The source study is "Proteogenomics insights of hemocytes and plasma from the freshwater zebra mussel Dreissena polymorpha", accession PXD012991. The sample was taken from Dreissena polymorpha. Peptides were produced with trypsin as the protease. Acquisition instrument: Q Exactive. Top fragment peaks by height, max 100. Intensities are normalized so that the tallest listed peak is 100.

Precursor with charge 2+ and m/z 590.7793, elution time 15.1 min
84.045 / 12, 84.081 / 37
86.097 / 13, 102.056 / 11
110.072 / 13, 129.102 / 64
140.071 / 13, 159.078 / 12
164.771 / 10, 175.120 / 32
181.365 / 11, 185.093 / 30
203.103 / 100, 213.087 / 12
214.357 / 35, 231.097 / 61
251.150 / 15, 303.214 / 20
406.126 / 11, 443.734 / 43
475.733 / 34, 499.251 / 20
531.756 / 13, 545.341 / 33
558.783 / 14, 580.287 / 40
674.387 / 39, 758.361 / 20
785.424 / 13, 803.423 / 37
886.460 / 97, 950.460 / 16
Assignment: TEM(ox)EELERK 99%
PTMs: oxidation on M3
Elemental formula: C47H81N13O20S
Calculated mass: 1179.5442 Da
Mass error: -0.1 ppm
Share of listed intensity explained: 70%
Backbone bonds with an ion: 5 of 8
Protein: Myosin motor domain-containing protein (DPMN_026642, A0A9D4RDQ0)
Taxon: Dreissena polymorpha
Observed mass: 1179.544 Da
Order taken from the database: T1-E2, L6-E7, R8-K9
Interpreted peaks: imm(E-H2O) 84.045, imm(K-NH3) 84.081, imm(L/I) 86.097, imm(E) 102.056, y1-H2O 129.102, a2 203.103, b2-H2O 213.087, b2 231.097, y2 303.214, internal EM(ox)E 406.126, y7-CH4SO++ 443.734, y7++ 475.733, y4 545.341, precursor-CH4SO++ 558.783, y5 674.387, y6 803.423, y7-CH4SO 886.460, y7 950.460